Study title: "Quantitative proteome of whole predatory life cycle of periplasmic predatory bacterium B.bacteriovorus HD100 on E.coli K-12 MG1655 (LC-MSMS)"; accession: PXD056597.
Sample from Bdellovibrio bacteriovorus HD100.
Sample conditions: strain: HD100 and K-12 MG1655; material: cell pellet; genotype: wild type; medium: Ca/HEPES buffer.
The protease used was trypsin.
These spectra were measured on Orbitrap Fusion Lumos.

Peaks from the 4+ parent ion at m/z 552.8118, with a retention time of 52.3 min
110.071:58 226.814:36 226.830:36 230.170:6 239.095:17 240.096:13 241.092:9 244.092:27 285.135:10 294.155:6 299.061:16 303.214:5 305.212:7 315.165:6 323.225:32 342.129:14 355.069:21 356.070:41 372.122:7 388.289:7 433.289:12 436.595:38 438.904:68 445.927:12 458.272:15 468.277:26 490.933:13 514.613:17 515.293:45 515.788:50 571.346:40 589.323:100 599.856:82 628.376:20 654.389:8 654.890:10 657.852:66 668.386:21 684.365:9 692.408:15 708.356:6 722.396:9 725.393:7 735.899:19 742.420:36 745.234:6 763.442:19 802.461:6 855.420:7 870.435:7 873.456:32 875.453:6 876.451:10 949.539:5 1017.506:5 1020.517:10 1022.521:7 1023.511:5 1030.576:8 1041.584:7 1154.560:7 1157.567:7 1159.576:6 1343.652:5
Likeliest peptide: (tmtpro)-QK(tmtpro)FEGHMNLGPSVR
Confidence: 99%
Chemical formula: C85[13C]14H160N24[15N]4O26S | Theoretical neutral mass: 2207.2130 Da | Mass error: +2.3 ppm | Cleavages seen: 8 of 13 | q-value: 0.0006 | From protein: phosphatidylserine decarboxylase (psd, Q6MLZ2) | Protein positions: 267-280 | Organism: Bdellovibrio bacteriovorus | Order taken from the database: Q1-K2, F3-E4, P11-R14
Labelled peaks: 110.071 is H immonium, 305.212 is cleaved tag, 433.289 is b2^2, 445.927 is b6^3, 458.272 is y4, 515.293 is y5, 571.346 is b4^2, 599.856 is b5^2, 628.376 is y6, 668.386 is b6^2, 725.393 is y7-17, 742.420 is y7, 873.456 is y8, 1343.652 is y12